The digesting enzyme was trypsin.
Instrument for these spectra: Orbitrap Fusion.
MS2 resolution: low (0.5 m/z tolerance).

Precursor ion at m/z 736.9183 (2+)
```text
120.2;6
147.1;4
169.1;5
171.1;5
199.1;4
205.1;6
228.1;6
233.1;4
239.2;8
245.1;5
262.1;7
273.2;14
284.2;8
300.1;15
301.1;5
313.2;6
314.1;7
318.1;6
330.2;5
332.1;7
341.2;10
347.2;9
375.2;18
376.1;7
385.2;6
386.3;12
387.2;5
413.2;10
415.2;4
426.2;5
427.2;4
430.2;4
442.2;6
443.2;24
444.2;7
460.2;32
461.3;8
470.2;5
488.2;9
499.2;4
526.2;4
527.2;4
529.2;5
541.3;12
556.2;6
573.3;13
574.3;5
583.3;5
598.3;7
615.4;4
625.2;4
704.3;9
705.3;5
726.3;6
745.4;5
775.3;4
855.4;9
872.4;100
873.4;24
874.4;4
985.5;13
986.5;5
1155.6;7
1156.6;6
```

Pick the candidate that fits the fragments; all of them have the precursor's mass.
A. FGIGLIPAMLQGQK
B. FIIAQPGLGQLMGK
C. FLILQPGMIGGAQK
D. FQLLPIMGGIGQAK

A, FGIGLIPAMLQGQK. Matched b and y ions stand at 13 for A, 2 for B, 7 for C and 3 for D.

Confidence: 0.99
Fragment ions: 147.1 [y(1)], 205.1 [b(2)], 300.1 [b(3)-H2O], 314.1 [y(3)-H2O], 318.1 [b(3)], 332.1 [y(3)], 347.2 [a(4)], 375.2 [b(4)], 376.1 [b(4) iso1], 442.2 [y(4)-H2O], 443.2 [y(4)-NH3], 444.2 [y(4)-NH3 iso1], 460.2 [y(4)], 461.3 [y(4) iso1], 470.2 [b(5)-H2O], 488.2 [b(5)], 556.2 [y(5)-NH3], 573.3 [y(5)], 574.3 [y(5) iso1], 583.3 [b(6)-H2O], 704.3 [y(6)], 705.3 [y(6) iso1], 775.3 [y(7)], 855.4 [y(8)-NH3], 872.4 [y(8)], 873.4 [y(8) iso1], 985.5 [y(9)], 986.5 [y(9) iso1], 1155.6 [y(11)], 1156.6 [y(11) iso1]